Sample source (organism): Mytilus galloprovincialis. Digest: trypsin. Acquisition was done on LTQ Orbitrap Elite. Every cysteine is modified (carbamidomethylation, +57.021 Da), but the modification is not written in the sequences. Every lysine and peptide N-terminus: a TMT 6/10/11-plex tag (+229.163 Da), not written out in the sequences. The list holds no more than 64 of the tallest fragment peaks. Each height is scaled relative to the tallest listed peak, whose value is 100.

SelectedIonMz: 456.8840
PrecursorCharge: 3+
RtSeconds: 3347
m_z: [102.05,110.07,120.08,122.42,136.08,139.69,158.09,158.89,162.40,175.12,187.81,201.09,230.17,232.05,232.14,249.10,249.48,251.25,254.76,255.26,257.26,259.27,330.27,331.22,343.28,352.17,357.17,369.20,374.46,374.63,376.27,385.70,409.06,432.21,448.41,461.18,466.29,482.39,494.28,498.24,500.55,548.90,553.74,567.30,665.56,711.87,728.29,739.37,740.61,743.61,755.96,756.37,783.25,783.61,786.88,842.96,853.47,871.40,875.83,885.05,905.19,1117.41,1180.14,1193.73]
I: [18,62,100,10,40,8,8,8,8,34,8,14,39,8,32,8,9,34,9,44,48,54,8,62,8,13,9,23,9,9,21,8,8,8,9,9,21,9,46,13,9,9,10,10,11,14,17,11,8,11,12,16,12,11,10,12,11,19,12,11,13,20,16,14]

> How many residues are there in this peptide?
It contains 9 residues.

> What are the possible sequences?
TYFDDEHGR, probability 99%

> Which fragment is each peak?
102.05 Imm-E
110.07 Imm-H
120.08 Imm-F
136.08 Imm-Y
158.09 y1-NH3
175.12 y1
230.17 intact tag
232.14 y2
331.22 b1
352.17 y3-NH3
369.20 y3
466.29 a2
494.28 b2
498.24 y4
728.29 y6
756.37 b4
871.40 b5

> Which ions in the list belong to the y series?
y1, y2, y3, y4 and y6.

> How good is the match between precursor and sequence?
From the calculated m/z, 456.8842, an error of -0.5 ppm follows.

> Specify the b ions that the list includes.
b1, b2, b4 and b5.

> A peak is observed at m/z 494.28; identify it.
The ion observed at m/z 494.28 is b2. It represents the first 2 residues (TY), charge 1+.